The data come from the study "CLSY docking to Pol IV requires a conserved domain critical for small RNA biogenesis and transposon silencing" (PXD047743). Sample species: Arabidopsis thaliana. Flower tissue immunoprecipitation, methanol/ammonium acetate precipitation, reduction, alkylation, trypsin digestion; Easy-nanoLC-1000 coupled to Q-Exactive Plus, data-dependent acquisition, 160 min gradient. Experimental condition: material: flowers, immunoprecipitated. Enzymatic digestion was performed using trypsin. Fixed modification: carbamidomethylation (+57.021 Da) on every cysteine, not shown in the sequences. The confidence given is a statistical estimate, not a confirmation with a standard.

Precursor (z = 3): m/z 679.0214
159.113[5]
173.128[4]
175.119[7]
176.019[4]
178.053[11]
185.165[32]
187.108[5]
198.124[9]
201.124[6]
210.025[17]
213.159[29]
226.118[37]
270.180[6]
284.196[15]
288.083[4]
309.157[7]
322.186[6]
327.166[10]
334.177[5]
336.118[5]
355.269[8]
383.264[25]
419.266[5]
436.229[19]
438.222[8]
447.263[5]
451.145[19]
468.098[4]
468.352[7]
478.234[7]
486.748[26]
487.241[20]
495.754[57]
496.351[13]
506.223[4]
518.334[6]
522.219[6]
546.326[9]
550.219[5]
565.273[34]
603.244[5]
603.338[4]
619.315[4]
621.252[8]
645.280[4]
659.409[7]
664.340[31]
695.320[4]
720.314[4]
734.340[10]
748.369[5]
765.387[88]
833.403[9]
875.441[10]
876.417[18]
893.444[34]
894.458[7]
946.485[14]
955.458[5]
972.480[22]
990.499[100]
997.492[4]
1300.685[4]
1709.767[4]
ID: IVIGLYGDDVPQTVENFR [high, 99%]
Molecular formula: C92H143N23O29
Calculated mass: 2034.0422 Da
Error: +0.1 ppm
Bond coverage: 13 of 17
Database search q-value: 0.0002
Protein's organism: Arabidopsis thaliana
Order not shown by the fragments: I1-V2, I3-G4, G7-D9
Assigned peaks: 175.119 = y1, 322.186 = y2, 436.229 = y3, 565.273 = y4, 664.340 = y5, 765.387 = y6, 893.444 = y7, 990.499 = y8, 495.754 = y8²⁺, 213.159 = b2, 383.264 = b4, 496.351 = b5, 659.409 = b6, 946.485 = b9, 875.441 = y7-H2O, 876.417 = y7-NH3, 438.222 = y7-H2O²⁺, 972.480 = y8-H2O, 486.748 = y8-H2O²⁺, 487.241 = y8-NH3²⁺, 185.165 = a2, 355.269 = a4, 468.352 = a5, 173.128 = internal TV-CO, 198.124 = internal PQ-CO, 201.124 = internal TV, 226.118 = internal PQ, 270.180 = internal VIG, 284.196 = internal IGL, 288.083 = internal GDD, 309.157 = internal PQT-H2O, 327.166 = internal PQT, 334.177 = internal GLY, 336.118 = internal YGD, 447.263 = internal IGLY, 451.145 = internal YGDD